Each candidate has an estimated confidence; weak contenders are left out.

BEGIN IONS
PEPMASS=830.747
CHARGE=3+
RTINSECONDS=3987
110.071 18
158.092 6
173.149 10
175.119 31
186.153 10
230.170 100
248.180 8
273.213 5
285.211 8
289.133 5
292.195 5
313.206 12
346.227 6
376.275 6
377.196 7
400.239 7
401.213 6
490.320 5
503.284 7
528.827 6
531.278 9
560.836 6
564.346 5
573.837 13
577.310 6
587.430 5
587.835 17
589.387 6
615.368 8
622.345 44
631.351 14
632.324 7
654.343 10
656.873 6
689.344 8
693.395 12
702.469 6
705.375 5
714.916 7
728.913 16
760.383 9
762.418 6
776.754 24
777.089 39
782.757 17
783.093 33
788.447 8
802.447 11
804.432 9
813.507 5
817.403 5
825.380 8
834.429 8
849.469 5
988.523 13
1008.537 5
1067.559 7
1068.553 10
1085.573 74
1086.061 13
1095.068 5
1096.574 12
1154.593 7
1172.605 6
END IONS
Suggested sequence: (tmt)-M(ox)SMT(ph)GAGK(tmt)SPPSVQSLAMR (confidence 55%); (tmt)-M(ox)SMTGAGK(tmt)S(ph)PPSVQSLAMR (confidence 15%); (tmt)-M(ox)S(ph)MTGAGK(tmt)SPPSVQSLAMR (confidence 15%); something unlisted (confidence 15%)
Same sequence; the site is what is uncertain.
From protein: Histone-lysine N-methyltransferase EHMT2 (EHMT2, Q96KQ7)
Protein positions: 132-150
Organism: Homo sapiens
Annotation (best match): {"175.119": "y1 +R", "377.196": "y3 +AM", "577.310": "y5 +SL", "705.375": "y6 +Q", "804.432": "y7 +V", "988.523": "y9 +PS", "1085.573": "y10 +P", "1172.605": "y11 +S", "158.092": "y1-NH3", "289.133": "y2-NH3", "1067.559": "y10-H2O", "1068.553": "y10-NH3", "1154.593": "y11-H2O", "849.469": "y15-NH3++", "400.239": "b2-CH4SO", "531.278": "b3-CH4SO", "654.343": "b9-H3PO4++", "1008.537": "b16-H3PO4++", "230.170": "cleaved tag"}

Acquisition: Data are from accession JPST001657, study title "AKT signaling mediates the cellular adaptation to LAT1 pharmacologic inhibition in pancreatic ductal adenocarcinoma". The sample derives from Homo sapiens. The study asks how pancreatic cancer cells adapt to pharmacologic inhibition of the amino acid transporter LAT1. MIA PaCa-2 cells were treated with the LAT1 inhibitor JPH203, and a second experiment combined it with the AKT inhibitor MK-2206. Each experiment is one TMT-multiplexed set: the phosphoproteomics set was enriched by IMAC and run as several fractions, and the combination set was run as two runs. The proteins had been digested by trypsin. MS/MS acquired on Q Exactive.